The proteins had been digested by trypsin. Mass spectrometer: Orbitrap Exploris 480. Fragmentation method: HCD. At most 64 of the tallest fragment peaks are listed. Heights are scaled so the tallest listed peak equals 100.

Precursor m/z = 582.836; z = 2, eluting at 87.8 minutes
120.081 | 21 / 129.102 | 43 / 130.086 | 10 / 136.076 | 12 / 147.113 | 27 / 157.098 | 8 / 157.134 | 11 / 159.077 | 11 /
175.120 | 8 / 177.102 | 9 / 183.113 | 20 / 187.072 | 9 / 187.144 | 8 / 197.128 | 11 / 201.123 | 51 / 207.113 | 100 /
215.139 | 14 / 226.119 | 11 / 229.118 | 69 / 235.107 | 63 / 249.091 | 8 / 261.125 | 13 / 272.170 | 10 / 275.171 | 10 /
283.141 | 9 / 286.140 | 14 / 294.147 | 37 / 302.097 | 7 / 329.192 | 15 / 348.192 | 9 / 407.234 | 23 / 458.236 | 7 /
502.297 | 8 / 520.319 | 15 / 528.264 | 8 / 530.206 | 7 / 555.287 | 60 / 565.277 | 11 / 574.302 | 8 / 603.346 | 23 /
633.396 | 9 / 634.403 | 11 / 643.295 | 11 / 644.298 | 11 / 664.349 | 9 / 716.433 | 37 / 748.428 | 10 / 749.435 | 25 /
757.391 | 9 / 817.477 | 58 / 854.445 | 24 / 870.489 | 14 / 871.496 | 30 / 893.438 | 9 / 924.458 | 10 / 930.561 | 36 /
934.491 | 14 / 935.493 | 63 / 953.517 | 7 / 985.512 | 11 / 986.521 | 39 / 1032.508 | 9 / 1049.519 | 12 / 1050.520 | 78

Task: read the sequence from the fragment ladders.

The neutral mass is 1163.657 Da for the 2+ precursor at m/z 582.836.

Beginning at water plus a proton (19.018), read the y ions from the C-terminus:
y1 147.113: +128.095 = K
y2 275.171: +128.058 = Q
y4 502.297: +227.126 = a gap that could be A + R, or L/I + N, or Q + V
y5 603.346: +101.049 = T
y6 716.433: +113.087 = L/I
y7 817.477: +101.044 = T
y8 930.561: +113.084 = L/I
Last y ion to whole peptide (MH+): 234.10 = a gap that could be A + Y, or F + S, or H + P

b ions in order from the N-terminus, measured from a proton (1.007):
b2 235.107: +234.100 = a gap that could be A + Y, or F + S, or H + P
b3 348.192: +113.085 = L/I

These singly charged ions give only part of the sequence: [gap 234.100]LTLT[gap 227.126]QK. Mass does not tell L from I, so L stands for either.

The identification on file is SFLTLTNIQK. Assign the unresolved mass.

SF accounts for the 234.100 gap (calc. 234.100).
NI accounts for the 227.126 gap (calc. 227.127).
Peptide mass: 1163.655 Da (calculated).

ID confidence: 99%
Fragment assignments: y1 +K (147.113), y2 +Q (275.171), y4 +NI (502.297), y5 +T (603.346), y6 +L (716.433), y7 +T (817.477), y8 +L (930.561), b2 +SF (235.107), b3 +L (348.192), y1-H2O (129.102), y1-NH3 (130.086), a2 (207.113), imm(F) (120.081)
Likely also present: IDGEDLLIM(ox)K (2+, m/z 581.80): b2 (229.118), b3 (286.140), y2 (294.147), y3 (407.234), y4 (520.319), b5 (530.206), y5 (633.396), b6 (643.295), y6 (748.428), y8 (934.491), y9 (1049.519)